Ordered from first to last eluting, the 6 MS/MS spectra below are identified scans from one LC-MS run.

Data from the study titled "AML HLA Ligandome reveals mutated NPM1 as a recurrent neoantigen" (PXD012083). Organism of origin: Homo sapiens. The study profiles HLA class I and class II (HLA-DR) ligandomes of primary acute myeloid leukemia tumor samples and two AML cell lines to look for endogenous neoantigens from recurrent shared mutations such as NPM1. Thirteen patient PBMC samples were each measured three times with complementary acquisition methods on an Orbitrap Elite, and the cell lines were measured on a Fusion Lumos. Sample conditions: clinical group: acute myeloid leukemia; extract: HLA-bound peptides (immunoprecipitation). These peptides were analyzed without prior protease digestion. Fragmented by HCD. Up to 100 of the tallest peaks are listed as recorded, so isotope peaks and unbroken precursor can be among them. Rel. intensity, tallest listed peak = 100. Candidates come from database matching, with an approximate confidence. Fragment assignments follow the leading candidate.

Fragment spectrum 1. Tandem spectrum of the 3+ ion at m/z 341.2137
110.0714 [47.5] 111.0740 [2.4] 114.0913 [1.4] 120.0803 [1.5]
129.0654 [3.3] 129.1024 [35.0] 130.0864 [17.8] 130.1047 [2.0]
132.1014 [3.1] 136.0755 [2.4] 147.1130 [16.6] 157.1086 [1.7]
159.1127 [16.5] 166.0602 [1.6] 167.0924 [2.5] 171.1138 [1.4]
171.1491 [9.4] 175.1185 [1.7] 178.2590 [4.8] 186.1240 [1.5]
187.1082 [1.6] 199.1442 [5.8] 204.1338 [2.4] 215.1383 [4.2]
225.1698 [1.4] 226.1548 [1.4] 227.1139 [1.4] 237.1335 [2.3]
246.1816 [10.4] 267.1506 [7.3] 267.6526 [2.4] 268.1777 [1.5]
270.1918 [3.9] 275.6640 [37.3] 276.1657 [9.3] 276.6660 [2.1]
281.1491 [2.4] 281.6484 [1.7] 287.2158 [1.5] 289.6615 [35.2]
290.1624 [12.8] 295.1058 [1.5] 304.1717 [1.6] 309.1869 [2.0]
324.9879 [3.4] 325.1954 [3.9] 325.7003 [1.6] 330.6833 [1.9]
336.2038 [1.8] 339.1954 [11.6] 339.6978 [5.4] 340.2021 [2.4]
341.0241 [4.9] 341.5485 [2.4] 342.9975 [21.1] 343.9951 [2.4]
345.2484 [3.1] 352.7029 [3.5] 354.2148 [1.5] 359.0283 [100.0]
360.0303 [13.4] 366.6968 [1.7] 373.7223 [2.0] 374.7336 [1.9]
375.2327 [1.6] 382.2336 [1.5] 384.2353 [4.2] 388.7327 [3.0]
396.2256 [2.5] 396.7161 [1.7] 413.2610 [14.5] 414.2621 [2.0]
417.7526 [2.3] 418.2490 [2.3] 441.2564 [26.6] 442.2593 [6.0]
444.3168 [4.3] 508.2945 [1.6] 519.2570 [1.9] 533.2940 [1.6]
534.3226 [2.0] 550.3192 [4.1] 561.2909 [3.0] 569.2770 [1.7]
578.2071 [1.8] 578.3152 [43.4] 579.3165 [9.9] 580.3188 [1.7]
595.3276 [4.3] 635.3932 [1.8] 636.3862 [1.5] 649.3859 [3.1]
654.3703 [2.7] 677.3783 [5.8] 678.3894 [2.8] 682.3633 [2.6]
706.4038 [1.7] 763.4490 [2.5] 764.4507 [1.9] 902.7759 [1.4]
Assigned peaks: 147.1130 is y1 +K, 246.1816 is y2 +V, 345.2484 is y3 +V, 444.3168 is y4 +V, 270.1918 is b2 +RL, 384.2353 is b3 +N, 441.2564 is b4 +G, 578.3152 is b5 +H, 289.6615 is b5++, 677.3783 is b6 +V, 339.1954 is b6++, 388.7327 is b7++ +V, 129.1024 is y1-H2O, 130.0864 is y1-NH3, 561.2909 is b5-NH3, 281.1491 is b5-NH3++, 330.6833 is b6-NH3++, 413.2610 is a4, 550.3192 is a5, 649.3859 is a6, 336.2038 is internal-HVV, 110.0714 is H immonium, 111.0740 is H immonium 13C, 130.1047 is y1-H2O 13C, 281.6484 is b5-NH3++ 13C, 290.1624 is b5++ 13C, 339.6978 is b6++ 13C, 340.2021 is b6++ 13C2, 414.2621 is a4 13C, 442.2593 is b4 13C, 579.3165 is b5 13C, 580.3188 is b5 13C2
Call: RLNGHVVVK
How sure: 0.99
Mass error: +0.0 ppm | Matched intensity: 50% | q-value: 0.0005 | Taxon: Homo sapiens

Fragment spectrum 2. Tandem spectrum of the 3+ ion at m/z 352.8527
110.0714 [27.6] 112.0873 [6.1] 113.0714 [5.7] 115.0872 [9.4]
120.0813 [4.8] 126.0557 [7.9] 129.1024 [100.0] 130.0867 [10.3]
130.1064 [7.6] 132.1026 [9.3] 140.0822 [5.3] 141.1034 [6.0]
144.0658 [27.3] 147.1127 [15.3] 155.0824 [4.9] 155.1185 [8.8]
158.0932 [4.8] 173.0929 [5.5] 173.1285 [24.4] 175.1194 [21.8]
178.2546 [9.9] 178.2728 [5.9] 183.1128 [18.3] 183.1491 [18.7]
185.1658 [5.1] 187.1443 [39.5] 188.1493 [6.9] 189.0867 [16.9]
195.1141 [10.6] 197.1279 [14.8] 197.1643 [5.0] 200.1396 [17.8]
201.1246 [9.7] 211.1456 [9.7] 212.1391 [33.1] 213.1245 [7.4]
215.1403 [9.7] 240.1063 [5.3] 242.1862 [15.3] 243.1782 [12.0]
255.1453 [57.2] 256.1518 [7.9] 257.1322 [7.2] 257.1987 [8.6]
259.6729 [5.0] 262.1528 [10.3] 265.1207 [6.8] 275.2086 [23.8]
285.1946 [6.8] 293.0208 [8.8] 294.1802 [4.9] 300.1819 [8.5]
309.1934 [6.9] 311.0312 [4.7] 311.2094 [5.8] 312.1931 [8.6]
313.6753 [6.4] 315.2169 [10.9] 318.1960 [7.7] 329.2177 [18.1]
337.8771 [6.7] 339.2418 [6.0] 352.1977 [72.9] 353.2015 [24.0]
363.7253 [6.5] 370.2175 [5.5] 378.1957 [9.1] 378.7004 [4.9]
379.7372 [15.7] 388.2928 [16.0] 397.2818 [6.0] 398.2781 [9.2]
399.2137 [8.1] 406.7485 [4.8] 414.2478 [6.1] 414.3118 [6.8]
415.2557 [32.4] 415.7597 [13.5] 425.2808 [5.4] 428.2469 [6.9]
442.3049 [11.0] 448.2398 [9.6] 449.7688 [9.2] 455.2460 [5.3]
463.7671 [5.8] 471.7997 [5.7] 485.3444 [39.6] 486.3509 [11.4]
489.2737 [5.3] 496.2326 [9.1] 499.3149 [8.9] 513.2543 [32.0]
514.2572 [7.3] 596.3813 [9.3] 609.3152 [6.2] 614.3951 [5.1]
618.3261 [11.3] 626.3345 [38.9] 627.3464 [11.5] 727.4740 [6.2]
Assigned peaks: 175.1194 is y1 +R, 262.1528 is y2 +S, 399.2137 is y3 +H, 513.2543 is y4 +N, 257.1322 is y4++, 626.3345 is y5 +I, 313.6753 is y5++, 370.2175 is y6++ +I, 158.0932 is y1-NH3, 496.2326 is y4-NH3, 609.3152 is y5-NH3, 189.0867 is a2, 110.0714 is H immonium, 112.0873 is R-NH3 immonium, 514.2572 is y4 13C
Call: DTTIINHSR
How sure: 0.99
Mass error: +0.3 ppm | Matched intensity: 16% | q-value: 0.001 | Taxon: Homo sapiens
Probably co-isolated: KTVIEPLKK (3+), giving 147.1127 is y1, 275.2086 is y2, 388.2928 is y3, 442.3049 is b4, 614.3951 is y5, 727.4740 is y6

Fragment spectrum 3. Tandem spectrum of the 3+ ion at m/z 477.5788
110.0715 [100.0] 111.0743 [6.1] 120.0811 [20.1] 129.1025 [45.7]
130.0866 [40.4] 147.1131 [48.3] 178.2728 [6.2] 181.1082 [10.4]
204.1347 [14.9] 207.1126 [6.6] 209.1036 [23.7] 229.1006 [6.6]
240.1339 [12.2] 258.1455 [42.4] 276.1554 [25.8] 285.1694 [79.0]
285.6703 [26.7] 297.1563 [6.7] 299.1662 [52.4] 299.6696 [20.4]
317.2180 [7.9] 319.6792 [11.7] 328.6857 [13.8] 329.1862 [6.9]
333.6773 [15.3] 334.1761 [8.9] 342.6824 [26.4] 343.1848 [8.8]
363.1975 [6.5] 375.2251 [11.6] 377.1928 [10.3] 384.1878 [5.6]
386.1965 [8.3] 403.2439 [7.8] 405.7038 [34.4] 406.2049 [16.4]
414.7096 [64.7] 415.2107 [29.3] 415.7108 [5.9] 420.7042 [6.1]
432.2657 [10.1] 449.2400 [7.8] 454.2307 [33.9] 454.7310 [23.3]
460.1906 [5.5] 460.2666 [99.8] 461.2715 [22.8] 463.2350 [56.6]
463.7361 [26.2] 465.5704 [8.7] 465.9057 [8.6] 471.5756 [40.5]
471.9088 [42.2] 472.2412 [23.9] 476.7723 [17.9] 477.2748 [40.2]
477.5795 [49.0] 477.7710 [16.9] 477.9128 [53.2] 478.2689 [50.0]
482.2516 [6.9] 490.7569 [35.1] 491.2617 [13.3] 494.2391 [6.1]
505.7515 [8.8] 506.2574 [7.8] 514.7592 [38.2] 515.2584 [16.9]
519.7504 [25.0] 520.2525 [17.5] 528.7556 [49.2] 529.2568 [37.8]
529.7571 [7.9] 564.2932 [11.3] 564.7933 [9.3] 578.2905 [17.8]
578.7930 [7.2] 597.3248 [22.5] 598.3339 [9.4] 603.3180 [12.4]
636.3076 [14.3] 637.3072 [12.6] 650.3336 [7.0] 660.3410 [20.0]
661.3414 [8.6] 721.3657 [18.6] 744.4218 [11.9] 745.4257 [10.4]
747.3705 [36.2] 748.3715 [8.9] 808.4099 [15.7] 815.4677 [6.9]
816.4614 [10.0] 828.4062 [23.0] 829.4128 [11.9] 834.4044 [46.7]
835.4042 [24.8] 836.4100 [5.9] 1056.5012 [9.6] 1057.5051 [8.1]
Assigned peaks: 147.1131 is y1 +K, 276.1554 is y2 +E, 375.2251 is y3 +V, 603.3180 is y5 +PM, 660.3410 is y6 +G, 747.3705 is y7 +S, 834.4044 is y8 +S, 403.2439 is b3 +RVF, 460.2666 is b4 +G, 597.3248 is b5 +H, 299.1662 is b5++, 342.6824 is b6++ +S, 386.1965 is b7++ +S, 828.4062 is b8 +G, 414.7096 is b8++, 463.2350 is b9++ +P, 1056.5012 is b10 +M, 528.7556 is b10++, 578.2905 is b11++ +V, 129.1025 is y1-H2O, 130.0866 is y1-NH3, 258.1455 is y2-H2O, 120.0811 is b2-NH3++, 333.6773 is b6-H2O++, 377.1928 is b7-H2O++, 405.7038 is b8-H2O++, 454.2307 is b9-H2O++, 519.7504 is b10-H2O++, 471.5756 is precursor-H2O+++, 471.9088 is precursor-NH3+++, 477.5795 is precursor+++, 229.1006 is internal-PM, 110.0715 is H immonium, 111.0743 is H immonium 13C, 299.6696 is b5++ 13C, 334.1761 is b6-H2O++ 13C, 343.1848 is b6++ 13C, 406.2049 is b8-H2O++ 13C, 415.2107 is b8++ 13C, 415.7108 is b8++ 13C2, 454.7310 is b9-H2O++ 13C, 461.2715 is b4 13C, 463.7361 is b9++ 13C, 472.2412 is precursor-NH3+++ 13C, 477.9128 is precursor+++ 13C, 520.2525 is b10-H2O++ 13C, 529.2568 is b10++ 13C, 529.7571 is b10++ 13C2, 578.7930 is b11++ 13C, 661.3414 is y6 13C, 748.3715 is y7 13C, 829.4128 is b8 13C, 835.4042 is y8 13C, 836.4100 is y8 13C2, 1057.5051 is b10 13C
Call: RVFGHSSGPMVEK
How sure: 0.99
Mass error: +0.7 ppm | Matched intensity: 69% | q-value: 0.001 | Taxon: Homo sapiens

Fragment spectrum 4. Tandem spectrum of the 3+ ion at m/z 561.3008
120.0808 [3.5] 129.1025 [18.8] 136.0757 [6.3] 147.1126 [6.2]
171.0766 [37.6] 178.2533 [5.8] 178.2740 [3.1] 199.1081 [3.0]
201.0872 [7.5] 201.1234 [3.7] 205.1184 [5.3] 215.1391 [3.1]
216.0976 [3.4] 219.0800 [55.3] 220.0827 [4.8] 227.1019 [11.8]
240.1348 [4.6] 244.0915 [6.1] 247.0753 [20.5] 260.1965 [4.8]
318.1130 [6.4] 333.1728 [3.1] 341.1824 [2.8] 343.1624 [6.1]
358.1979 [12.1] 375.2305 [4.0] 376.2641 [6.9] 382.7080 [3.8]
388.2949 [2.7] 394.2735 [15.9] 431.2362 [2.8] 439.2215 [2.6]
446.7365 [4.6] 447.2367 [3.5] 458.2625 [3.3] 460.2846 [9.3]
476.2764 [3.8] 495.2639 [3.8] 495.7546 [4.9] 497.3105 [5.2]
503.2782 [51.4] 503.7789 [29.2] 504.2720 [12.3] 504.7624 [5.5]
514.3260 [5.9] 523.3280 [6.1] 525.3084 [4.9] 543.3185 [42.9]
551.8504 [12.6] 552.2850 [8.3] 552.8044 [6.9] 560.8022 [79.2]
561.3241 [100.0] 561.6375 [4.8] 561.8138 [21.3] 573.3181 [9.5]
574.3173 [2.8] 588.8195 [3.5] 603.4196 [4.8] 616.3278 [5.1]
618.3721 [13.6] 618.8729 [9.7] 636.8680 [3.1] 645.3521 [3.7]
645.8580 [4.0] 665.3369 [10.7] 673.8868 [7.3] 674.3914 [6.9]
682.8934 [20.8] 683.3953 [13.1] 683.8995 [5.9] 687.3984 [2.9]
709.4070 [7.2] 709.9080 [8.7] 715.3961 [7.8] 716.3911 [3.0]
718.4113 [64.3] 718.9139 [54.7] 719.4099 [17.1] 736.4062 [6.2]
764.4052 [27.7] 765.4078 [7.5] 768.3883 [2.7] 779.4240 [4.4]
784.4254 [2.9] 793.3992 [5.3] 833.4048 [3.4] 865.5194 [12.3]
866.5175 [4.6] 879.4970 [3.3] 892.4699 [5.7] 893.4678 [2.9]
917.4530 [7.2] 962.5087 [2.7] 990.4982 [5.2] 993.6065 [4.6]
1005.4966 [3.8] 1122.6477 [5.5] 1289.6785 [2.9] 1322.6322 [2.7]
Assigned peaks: 147.1126 is y1 +K, 260.1965 is y2 +L, 388.2949 is y3 +K, 603.4196 is y5 +KS, 865.5194 is y7 +FD, 993.6065 is y8 +K, 497.3105 is y8++, 1122.6477 is y9 +E, 618.3721 is y10++ +I, 682.8934 is y11++ +E, 718.4113 is y12++ +A, 247.0753 is b2 +DM, 318.1130 is b3 +A, 768.3883 is b13++, 129.1025 is y1-H2O, 673.8868 is y11-H2O++, 709.4070 is y12-H2O++, 709.9080 is y12-NH3++, 219.0800 is a2, 120.0808 is F immonium, 220.0827 is a2 13C, 618.8729 is y10++ 13C, 674.3914 is y11-H2O++ 13C, 683.3953 is y11++ 13C, 683.8995 is y11++ 13C2, 718.9139 is y12++ 13C, 719.4099 is y12++ 13C2, 866.5175 is y7 13C
Call: DMAEIEKFDKSKLK
How sure: 0.99
Mass error: +2.9 ppm | Matched intensity: 35% | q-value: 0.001 | Taxon: Homo sapiens

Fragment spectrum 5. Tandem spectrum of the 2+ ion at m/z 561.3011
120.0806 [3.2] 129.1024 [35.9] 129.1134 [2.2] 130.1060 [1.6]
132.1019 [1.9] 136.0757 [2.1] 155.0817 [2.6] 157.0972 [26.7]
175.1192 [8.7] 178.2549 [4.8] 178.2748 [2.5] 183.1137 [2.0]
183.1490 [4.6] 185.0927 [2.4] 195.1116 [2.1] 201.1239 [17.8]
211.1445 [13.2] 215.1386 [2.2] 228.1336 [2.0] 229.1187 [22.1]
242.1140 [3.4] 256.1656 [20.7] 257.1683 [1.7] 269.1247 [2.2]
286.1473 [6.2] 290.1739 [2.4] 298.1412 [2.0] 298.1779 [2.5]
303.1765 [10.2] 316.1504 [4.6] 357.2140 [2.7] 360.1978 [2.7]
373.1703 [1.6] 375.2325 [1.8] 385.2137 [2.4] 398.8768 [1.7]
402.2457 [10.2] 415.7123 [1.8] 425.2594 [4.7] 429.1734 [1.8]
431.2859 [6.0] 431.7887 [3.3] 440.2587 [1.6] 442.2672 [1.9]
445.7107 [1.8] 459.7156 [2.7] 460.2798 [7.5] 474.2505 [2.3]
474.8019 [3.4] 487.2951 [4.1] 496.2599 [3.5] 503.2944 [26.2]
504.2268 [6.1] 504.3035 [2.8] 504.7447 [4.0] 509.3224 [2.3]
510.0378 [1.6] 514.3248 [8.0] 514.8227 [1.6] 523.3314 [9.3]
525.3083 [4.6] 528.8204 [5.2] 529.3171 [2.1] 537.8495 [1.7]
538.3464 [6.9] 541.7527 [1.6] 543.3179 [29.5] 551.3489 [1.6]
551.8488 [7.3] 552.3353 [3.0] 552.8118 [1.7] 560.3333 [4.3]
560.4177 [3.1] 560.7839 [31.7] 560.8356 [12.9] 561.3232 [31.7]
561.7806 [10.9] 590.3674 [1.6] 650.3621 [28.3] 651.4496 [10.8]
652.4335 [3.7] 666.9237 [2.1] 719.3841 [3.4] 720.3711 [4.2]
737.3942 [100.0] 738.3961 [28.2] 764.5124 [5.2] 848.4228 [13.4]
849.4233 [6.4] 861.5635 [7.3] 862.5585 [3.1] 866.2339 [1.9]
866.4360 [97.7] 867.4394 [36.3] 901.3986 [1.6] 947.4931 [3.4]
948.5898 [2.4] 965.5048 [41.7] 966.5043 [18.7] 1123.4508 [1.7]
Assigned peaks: 175.1192 is y1 +R, 303.1765 is y2 +Q, 402.2457 is y3 +V, 503.2944 is y4 +T, 650.3621 is y5 +F, 737.3942 is y6 +S, 866.4360 is y7 +E, 965.5048 is y8 +V, 157.0972 is b2 +GV, 256.1656 is b3 +V, 286.1473 is y2-NH3, 719.3841 is y6-H2O, 720.3711 is y6-NH3, 360.1978 is y6-H2O++, 848.4228 is y7-H2O, 474.2505 is y8-H2O++, 129.1024 is a2, 183.1137 is internal-TV-H2O, 201.1239 is internal-TV, 228.1336 is internal-VQ, 229.1187 is internal-VE, 298.1412 is internal-VES-H2O, 316.1504 is internal-VES, 120.0806 is F immonium, 129.1134 is R immonium, 130.1060 is a2 13C, 257.1683 is b3 13C, 738.3961 is y6 13C, 849.4233 is y7-H2O 13C, 867.4394 is y7 13C, 966.5043 is y8 13C
Call: GVVESFTVQR
How sure: 0.99
Mass error: -0.0 ppm | Matched intensity: 63% | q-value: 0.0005

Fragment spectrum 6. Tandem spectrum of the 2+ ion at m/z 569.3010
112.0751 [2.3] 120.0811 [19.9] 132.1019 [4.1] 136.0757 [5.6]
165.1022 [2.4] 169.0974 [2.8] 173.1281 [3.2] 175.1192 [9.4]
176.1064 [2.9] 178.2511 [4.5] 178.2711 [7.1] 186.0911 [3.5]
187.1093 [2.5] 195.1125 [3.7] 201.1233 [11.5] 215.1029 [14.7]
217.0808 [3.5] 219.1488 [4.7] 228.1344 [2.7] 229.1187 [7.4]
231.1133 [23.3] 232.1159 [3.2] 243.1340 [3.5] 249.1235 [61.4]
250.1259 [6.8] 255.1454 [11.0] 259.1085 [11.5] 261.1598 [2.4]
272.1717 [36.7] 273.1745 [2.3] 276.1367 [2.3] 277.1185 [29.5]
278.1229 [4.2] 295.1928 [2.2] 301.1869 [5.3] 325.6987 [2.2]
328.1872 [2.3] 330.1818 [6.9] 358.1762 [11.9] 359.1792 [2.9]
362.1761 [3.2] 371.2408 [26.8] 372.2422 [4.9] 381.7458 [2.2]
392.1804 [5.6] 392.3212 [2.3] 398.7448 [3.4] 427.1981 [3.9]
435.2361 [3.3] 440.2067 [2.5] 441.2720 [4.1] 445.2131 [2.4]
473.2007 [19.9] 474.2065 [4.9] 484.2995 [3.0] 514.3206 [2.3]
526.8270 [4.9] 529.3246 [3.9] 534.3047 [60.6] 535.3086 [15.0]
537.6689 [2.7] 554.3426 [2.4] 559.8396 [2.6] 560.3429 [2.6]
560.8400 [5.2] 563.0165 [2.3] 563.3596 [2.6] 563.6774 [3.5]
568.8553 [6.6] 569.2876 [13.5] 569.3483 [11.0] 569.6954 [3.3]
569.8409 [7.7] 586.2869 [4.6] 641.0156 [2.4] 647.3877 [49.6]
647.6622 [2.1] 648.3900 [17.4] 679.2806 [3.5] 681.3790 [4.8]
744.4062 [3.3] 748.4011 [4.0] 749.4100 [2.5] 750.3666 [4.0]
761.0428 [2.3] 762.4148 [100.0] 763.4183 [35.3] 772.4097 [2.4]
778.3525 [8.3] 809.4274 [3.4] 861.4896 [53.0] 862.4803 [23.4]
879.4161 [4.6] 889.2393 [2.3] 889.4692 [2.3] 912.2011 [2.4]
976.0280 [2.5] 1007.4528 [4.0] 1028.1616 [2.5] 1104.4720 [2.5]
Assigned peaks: 175.1192 is y1 +R, 272.1717 is y2 +P, 371.2408 is y3 +V, 534.3047 is y4 +Y, 647.3877 is y5 +L, 762.4148 is y6 +D, 861.4896 is y7 +V, 277.1185 is b2 +EF, 255.1454 is y2-NH3, 744.4062 is y6-H2O, 259.1085 is b2-H2O, 358.1762 is b3-H2O, 473.2007 is b4-H2O, 586.2869 is b5-H2O, 249.1235 is a2, 187.1093 is internal-VD-CO, 201.1233 is internal-DL-CO, 215.1029 is internal-VD, 229.1187 is internal-DL, 328.1872 is internal-VDL, 392.1804 is internal-DLY, 120.0811 is F immonium, 136.0757 is Y immonium, 250.1259 is a2 13C, 273.1745 is y2 13C, 278.1229 is b2 13C, 359.1792 is b3-H2O 13C, 372.2422 is y3 13C, 474.2065 is b4-H2O 13C, 535.3086 is y4 13C, 648.3900 is y5 13C, 763.4183 is y6 13C
Call: EFVDLYVPR
How sure: 0.99
Mass error: +0.7 ppm | Matched intensity: 69% | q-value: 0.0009 | Taxon: Homo sapiens